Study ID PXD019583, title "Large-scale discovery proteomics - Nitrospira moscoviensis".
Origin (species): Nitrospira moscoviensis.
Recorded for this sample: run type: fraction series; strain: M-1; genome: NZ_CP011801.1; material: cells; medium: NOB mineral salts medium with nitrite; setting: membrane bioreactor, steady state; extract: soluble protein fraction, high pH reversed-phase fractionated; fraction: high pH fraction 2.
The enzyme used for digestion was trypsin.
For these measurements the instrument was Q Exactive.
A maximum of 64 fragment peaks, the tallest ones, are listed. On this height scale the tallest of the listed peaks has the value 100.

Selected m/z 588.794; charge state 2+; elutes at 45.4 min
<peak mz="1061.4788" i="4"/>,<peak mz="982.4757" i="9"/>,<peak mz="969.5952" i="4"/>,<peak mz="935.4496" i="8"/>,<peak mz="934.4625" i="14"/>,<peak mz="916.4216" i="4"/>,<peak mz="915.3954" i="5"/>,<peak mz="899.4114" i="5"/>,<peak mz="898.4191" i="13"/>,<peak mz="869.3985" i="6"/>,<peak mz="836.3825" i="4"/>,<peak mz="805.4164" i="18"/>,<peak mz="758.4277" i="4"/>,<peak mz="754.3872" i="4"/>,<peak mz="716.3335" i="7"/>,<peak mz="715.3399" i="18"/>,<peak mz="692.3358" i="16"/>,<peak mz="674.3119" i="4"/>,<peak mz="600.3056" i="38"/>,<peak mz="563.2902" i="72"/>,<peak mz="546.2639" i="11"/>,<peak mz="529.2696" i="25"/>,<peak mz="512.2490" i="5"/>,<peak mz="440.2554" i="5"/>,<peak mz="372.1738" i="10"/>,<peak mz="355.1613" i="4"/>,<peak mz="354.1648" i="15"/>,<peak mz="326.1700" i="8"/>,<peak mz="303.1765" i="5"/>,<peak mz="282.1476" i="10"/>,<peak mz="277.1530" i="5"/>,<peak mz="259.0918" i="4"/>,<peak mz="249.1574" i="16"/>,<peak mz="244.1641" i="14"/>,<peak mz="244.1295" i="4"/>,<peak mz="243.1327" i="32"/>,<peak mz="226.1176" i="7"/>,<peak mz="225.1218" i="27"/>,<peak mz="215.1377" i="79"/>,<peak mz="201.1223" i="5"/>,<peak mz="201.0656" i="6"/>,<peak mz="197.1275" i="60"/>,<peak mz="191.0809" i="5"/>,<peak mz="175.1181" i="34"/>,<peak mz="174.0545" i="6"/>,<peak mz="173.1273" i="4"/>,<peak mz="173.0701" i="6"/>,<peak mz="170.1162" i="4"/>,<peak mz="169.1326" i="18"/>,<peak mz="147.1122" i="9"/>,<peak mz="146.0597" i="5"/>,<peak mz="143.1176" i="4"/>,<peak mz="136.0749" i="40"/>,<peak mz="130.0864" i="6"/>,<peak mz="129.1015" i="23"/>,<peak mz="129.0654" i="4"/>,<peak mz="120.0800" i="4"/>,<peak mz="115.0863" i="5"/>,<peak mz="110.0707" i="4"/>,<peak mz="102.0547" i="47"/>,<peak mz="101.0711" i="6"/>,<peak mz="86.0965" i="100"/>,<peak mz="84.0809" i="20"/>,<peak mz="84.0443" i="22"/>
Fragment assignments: 84.0443 -> imm E-H2O, 86.0965 -> imm L/I, 101.0711 -> imm Q, 102.0547 -> a1, 136.0749 -> imm Y, 175.1181 -> y1, 215.1377 -> a2, 225.1218 -> b2-H2O, 243.1327 -> b2, 282.1476 -> y4++, 303.1765 -> y2, 354.1648 -> b3-H2O, 372.1738 -> b3, 546.2639 -> y4-NH3, 563.2902 -> y4, 692.3358 -> y5, 805.4164 -> y6, 934.4625 -> y7
Best hit: ELELEPYQR - 99%
PTMs: none; Chemical formula: C52H81N13O18; Theoretical neutral mass: 1175.5823 Da; Bonds covered: 6 of 8; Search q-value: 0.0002; Organism: Nitrospira moscoviensis; Neutral mass: 1175.573 Da; Stretches of unproven order: E1-L2, P6-Y7